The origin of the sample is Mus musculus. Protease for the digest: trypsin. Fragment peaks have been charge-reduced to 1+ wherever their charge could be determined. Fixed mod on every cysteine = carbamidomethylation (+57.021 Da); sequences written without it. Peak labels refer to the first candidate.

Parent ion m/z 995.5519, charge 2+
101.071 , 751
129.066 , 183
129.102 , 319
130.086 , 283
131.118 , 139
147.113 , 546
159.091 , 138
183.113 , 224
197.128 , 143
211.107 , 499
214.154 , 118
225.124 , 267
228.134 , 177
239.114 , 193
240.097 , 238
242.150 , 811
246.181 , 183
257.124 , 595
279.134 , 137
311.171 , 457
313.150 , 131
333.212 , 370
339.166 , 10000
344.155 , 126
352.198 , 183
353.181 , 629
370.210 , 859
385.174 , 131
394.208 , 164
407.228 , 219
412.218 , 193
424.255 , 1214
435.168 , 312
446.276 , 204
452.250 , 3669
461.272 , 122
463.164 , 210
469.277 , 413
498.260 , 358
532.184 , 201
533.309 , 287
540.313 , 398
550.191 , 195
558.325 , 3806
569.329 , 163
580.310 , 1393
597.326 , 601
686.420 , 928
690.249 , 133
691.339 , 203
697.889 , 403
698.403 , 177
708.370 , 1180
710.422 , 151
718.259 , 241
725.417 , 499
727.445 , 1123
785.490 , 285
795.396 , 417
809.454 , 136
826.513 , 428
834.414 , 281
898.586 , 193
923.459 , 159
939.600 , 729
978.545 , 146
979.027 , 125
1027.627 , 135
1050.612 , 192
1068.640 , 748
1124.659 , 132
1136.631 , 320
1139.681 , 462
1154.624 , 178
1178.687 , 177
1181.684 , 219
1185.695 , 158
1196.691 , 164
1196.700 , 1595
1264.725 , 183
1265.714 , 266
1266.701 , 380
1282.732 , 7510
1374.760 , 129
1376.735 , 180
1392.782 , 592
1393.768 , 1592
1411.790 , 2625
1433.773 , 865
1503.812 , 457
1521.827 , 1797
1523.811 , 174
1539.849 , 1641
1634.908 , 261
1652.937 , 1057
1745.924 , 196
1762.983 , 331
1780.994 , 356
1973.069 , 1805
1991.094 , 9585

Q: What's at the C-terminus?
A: Lysine, i.e. K.

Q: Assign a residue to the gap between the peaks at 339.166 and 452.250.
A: Observed difference: 113.084. Matching residue: leucine or isoleucine (L/I). Residue mass: 113.084.

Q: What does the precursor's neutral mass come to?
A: By the relation M = (m/z − 1.00728) × 2, M is 1989.089 Da.

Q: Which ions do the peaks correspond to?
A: 147.113 y1 +K; 246.181 y2 +V; 333.212 y3 +S; 461.272 y5 +GA; 558.325 y6 +P; 686.420 y7 +K; 785.490 y8 +V; 898.586 y9 +L; 1027.627 y10 +E; 1185.695 y12 +GT; 1282.732 y13 +P; 211.107 b2 +[Gln->pyro-Glu]-QV; 339.166 b3 +Q; 452.250 b4 +L; 580.310 b5 +Q; 708.370 b6 +Q; 129.102 y1-H2O; 130.086 y1-NH3; 540.313 y6-H2O; 1264.725 y13-H2O; 1265.714 y13-NH3; 1392.782 y14-H2O; 1393.768 y14-NH3; 1521.827 y15-NH3; 1634.908 y16-NH3; 1762.983 y17-NH3; 691.339 b6-NH3; 183.113 a2; 311.171 a3; 424.255 a4; 129.066 int. GA; 214.154 int. QL-CO; 228.134 int. VQ; 242.150 int. QL; 257.124 int. QQ; 313.150 int. PGAS; 370.210 int. QLQ; 385.174 int. PGTE; 412.218 int. PGASV; 469.277 int. VQLQ; 597.326 int. PGTELV; 101.071 imm. Q

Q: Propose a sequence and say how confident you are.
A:
* [Gln->pyro-Glu]-QVQLQQPGTELVKPGASVK (0.99)

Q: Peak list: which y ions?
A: y1, y2, y3, y5, y6, y7, y8, y9, y10, y12 and y13.

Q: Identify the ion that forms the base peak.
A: You are looking at b3 at m/z 339.166, which corresponds to the first 3 residues (QVQ), charge 1+.

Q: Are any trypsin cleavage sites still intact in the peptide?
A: Missed sites: 0.

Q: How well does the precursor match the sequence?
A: Compared with the calculated m/z (995.5520), the error amounts to -0.1 ppm.